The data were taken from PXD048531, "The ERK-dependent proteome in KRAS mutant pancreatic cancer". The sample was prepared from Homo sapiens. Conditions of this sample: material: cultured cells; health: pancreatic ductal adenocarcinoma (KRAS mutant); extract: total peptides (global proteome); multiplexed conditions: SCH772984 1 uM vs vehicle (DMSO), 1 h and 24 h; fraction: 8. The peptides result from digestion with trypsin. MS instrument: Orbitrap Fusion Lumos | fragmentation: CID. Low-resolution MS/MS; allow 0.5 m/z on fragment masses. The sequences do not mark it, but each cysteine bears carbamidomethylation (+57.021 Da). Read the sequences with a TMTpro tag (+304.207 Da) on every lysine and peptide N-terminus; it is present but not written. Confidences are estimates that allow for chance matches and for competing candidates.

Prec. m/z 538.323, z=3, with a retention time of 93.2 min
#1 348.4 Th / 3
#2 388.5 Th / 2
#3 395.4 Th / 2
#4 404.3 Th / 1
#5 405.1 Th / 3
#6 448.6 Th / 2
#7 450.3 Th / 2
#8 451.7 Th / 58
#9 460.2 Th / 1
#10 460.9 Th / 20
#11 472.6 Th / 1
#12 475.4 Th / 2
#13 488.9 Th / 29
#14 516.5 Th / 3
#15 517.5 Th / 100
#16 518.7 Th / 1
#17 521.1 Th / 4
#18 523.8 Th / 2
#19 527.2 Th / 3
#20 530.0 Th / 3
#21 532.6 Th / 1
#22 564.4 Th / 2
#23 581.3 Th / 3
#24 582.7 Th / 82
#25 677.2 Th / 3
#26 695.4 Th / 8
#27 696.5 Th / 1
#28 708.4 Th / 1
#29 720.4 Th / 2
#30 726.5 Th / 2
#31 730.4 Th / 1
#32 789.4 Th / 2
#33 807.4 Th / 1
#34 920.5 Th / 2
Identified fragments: {"y5++": 460.9, "b7++": 517.5, "y5": 920.5}
Match: SPGFILDQK, 0.55